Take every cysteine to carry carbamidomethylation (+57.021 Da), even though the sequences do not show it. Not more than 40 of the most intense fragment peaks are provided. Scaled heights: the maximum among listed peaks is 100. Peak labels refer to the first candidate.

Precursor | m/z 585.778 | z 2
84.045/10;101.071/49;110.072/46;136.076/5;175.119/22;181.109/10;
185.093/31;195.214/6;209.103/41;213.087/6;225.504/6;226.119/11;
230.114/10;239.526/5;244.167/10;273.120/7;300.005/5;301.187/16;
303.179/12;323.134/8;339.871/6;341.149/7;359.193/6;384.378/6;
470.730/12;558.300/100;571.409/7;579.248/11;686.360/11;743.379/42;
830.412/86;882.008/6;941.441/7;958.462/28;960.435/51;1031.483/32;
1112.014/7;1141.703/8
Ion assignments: immonium Q-NH3 (84.045) | immonium Q (101.071) | y1 (175.119) | a2 (185.093) | b2 (213.087) | internal PQ (226.119) | internal QSG (273.120) | y2 (303.179) | b3-H2O (323.134) | b3 (341.149) | y9-H2O(2+) (470.730) | y5 (558.300) | y6 (686.360) | y7 (743.379) | y8 (830.412) | y9-NH3 (941.441) | y9 (958.462)
Shortlist: {"DPQSGQPTGQR": 0.99}
Modifications: none | Molecular formula: C46H75N17O19 | Monoisotopic mass: 1169.5425 Da | Intensity explained: 60% | Cleavages seen: 7 of 10 | From protein: Major exported protein (hcpA, Q9HI36) | Position in protein: 53-63 | Protein's organism: Pseudomonas aeruginosa | Measured neutral mass: 1169.541 Da | Order not shown by the fragments: D1-P2, P7-G9

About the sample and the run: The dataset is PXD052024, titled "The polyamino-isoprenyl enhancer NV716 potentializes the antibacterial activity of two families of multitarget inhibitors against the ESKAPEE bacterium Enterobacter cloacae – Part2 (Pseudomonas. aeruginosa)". Organism: Pseudomonas aeruginosa BWHPSA046. Experimental condition: strain: PAO1; material: total cell lysate; extract: streptavidin enrichment of desthiobiotin-clicked proteins. For digestion, trypsin was used. Acquisition instrument: Q Exactive Plus. Multiply charged fragments may be listed at their singly charged m/z, since the data were charge-deconvoluted.